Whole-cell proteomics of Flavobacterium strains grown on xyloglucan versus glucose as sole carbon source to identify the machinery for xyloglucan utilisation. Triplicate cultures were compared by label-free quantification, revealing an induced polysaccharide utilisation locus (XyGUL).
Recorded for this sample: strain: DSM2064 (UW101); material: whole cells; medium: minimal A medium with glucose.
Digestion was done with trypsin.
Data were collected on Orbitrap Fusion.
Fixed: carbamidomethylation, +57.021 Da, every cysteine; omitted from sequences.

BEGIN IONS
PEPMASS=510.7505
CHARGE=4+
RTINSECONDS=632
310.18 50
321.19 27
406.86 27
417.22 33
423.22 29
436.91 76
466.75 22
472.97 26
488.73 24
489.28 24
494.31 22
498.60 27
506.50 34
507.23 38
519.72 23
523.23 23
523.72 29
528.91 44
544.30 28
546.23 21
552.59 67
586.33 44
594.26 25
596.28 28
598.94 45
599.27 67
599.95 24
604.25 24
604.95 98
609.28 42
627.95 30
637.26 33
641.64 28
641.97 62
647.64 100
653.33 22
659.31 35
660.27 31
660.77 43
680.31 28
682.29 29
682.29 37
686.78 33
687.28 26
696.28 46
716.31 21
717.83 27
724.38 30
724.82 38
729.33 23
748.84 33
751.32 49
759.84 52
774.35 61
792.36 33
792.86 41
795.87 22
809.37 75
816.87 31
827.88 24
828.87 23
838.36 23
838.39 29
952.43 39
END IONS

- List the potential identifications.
  VKGTASHAAHQNDDNALYK (confident, 99%)

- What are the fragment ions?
  647.64  y18^3
604.95  y17^3
809.37  b16^2
310.18  y2
609.28  y10^2
792.86  y14^2 iso1
952.43  y8
659.31  b13^2
506.50  prec-17^4
748.84  y13^2
792.36  y14^2
838.39  y7
544.30  b6
680.31  y12^2
827.88  y15^2
494.31  y4